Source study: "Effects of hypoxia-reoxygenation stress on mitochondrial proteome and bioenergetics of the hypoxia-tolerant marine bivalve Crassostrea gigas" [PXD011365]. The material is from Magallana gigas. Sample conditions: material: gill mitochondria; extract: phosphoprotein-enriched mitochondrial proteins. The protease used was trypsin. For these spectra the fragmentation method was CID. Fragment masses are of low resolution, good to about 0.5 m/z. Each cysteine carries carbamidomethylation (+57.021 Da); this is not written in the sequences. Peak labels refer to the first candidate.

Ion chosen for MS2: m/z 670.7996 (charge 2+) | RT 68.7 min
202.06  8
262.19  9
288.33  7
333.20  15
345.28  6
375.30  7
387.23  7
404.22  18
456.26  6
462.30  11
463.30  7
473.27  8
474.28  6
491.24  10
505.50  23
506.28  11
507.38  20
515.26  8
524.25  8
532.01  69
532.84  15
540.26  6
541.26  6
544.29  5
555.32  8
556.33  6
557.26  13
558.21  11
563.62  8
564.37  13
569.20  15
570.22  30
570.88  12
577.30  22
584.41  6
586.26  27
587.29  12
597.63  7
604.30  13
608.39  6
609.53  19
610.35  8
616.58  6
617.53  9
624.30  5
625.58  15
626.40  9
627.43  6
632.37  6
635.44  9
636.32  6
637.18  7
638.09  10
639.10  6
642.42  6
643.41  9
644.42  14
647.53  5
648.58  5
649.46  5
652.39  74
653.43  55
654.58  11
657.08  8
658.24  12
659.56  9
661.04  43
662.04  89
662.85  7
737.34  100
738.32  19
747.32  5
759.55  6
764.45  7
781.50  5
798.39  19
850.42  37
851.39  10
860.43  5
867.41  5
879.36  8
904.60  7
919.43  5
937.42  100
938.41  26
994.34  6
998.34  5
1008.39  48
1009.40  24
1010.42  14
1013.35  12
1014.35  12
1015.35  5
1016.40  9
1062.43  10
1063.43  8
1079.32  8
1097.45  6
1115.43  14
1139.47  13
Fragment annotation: 262.19 y2; 375.30 y3; 462.30 y4; 577.30 y5; 737.34 y6; 850.42 y7; 937.42 y8; 1008.39 y9; 1139.47 y10; 202.06 b2; 333.20 b3; 404.22 b4; 491.24 b5; 604.30 b6; 764.45 b7; 879.36 b8; 1079.32 b10; 919.43 y8-H2O; 387.23 b4-NH3; 473.27 b5-H2O; 586.26 b6-H2O; 747.32 b7-NH3; 1062.43 b10-NH3; 662.04 parent-H2O^2; 738.32 y6 isotope; 851.39 y7 isotope; 938.41 y8 isotope; 1009.40 y9 isotope; 1063.43 b10-NH3 isotope
Match: SNMASICDSLSR
ID confidence: very strong, 99%
Mods: only the fixed ones
Error: -1.0 ppm
Share of listed intensity explained: 44%
Bond coverage: 9 of 11
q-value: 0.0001